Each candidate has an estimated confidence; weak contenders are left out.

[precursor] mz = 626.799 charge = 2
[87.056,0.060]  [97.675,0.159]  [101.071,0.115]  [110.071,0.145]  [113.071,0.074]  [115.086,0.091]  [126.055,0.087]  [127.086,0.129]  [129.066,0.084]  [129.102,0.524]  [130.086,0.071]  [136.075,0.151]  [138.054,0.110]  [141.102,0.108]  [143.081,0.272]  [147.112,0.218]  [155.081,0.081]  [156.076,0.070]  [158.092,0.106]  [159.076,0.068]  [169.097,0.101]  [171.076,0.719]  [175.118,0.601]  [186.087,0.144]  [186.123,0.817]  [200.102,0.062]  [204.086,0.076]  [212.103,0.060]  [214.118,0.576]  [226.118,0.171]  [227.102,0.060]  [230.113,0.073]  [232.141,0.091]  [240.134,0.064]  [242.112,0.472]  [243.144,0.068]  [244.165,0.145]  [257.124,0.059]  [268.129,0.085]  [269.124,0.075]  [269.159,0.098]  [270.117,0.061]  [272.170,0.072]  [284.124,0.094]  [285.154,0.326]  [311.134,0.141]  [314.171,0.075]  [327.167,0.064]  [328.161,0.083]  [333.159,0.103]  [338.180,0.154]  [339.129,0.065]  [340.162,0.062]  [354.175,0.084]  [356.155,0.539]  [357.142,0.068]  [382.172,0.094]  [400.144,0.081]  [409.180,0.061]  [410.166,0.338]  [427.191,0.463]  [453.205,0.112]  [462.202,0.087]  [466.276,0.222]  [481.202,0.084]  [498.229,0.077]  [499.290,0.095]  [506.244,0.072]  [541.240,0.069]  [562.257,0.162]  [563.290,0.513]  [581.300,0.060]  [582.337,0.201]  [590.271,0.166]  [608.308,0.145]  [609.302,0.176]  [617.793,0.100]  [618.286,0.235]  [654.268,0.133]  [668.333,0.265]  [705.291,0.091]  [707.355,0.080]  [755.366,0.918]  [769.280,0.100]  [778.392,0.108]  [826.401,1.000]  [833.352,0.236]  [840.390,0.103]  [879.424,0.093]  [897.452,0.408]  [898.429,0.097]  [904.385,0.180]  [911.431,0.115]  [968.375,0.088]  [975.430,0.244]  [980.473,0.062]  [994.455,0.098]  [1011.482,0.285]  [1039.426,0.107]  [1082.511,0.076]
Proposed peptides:
1. [Delta:H(2)C(2)]-SGANAASSDYKR (0.80)
Explained peaks:
- 87.06: immonium N
- 101.07: internal GA-CO
- 129.07: internal GA
- 136.08: immonium Y
- 143.08: a2
- 158.09: y1-NH3
- 159.08: internal AS
- 171.08: b2
- 175.12: y1
- 186.09: internal AN
- 212.10: internal AAS-H2O
- 214.12: a3
- 230.11: internal AAS
- 242.11: b3
- 257.12: internal ANA
- 328.16: a4
- 339.13: b4-NH3
- 356.16: b4
- 409.18: b5-H2O
- 410.17: b5-NH3
- 427.19: b5
- 466.28: y3
- 481.20: b6-NH3
- 498.23: b6
- 506.24: y9²⁺
- 563.29: y4-H2O
- 581.30: y4
- 617.79: precursor-H2O²⁺
- 618.29: precursor-NH3²⁺
- 668.33: y5
- 755.37: y6
- 826.40: y7
- 879.42: y8-H2O
- 994.46: y9-NH3
- 1011.48: y9
- 1082.51: y10

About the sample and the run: Protein cleavage by trypsin. These are HCD spectra acquired on Q Exactive Plus.